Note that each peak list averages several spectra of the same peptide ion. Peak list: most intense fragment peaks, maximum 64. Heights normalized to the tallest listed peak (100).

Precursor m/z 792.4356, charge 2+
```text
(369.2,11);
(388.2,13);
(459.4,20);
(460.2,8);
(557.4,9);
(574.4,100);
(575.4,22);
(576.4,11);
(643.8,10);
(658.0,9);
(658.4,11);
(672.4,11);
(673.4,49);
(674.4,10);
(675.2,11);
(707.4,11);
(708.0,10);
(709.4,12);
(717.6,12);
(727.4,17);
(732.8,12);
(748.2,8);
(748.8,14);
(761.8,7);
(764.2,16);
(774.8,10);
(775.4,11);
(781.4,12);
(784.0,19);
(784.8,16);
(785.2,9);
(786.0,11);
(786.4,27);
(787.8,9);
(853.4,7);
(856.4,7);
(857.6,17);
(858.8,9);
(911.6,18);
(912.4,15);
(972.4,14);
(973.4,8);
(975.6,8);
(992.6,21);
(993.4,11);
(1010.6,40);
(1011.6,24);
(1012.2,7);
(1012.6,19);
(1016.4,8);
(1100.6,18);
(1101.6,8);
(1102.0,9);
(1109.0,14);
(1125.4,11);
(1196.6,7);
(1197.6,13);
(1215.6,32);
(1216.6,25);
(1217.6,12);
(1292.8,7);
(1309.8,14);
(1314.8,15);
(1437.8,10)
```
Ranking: {"GLVVDQDALVDALQK": "99%"}
PTMs: none
Calculated mass: 1582.8566 Da
Ions assigned:
y3+ +LQK 388.2
y4+ +A 459.4
y5+ +D 574.4
y6+ +V 673.4
y7+ +L 786.4
y8+ +A 857.6
y9+ +D 972.4
y10+ +Q 1100.6
y11+ +D 1215.6
y12+ +V 1314.8
y12++ 658.0
y13++ +V 707.4
y14++ +L 764.2
b4+ 369.2
b7+ +DQD 727.4
b9+ +AL 911.6
b10+ +V 1010.6
b12+ +DA 1196.6
b13+ +L 1309.8
b14+ +Q 1437.8
y5-NH3+ 557.4
y11-H2O+ 1197.6
b7-H2O+ 709.4
b8-NH3+ 781.4
b10-H2O+ 992.6
b13-NH3+ 1292.8
y4+ isotope 460.2
y5+ isotope 575.4
y6+ isotope 674.4
y9+ isotope 973.4
b10-H2O+ isotope 993.4
b10+ isotope 1011.6
y10+ isotope 1101.6
y11+ isotope 1216.6

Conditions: Organism(s): Danio rerio. MS2 fragmentation method: CID. Fragment tolerance: 0.5 m/z.